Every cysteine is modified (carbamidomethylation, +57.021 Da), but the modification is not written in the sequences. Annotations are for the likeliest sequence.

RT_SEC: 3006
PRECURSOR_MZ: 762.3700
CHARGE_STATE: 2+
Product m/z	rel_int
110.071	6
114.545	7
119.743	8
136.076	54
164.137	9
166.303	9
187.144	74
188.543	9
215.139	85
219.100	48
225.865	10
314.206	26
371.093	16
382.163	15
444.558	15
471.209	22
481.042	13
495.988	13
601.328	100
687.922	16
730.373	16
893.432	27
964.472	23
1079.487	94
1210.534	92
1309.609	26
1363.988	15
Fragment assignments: 601.328 -> y5, 730.373 -> y6 +E, 893.432 -> y7 +Y, 964.472 -> y8 +A, 1079.487 -> y9 +D, 1210.534 -> y10 +M, 1309.609 -> y11 +V, 215.139 -> b2 +TL, 314.206 -> b3 +V, 187.144 -> a2, 136.076 -> imm. Y
Rank 1: TLVMDAYEPEISR [0.99]
Modified residues: none
Chemical formula: C66H106N16O23S
Monoisotopic mass: 1522.7337 Da
Precursor mass error: -5.4 ppm
Explained intensity: 73%
Bond coverage: 7 of 12
Protein: Signal peptidase complex subunit 2 (SPCS2, Q15005)
Location: 202-214
Species: Homo sapiens
Residues whose order the peaks leave open: T1-L2, P9-R13

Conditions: Species of origin: Homo sapiens. Note that fragmentation was by HCD.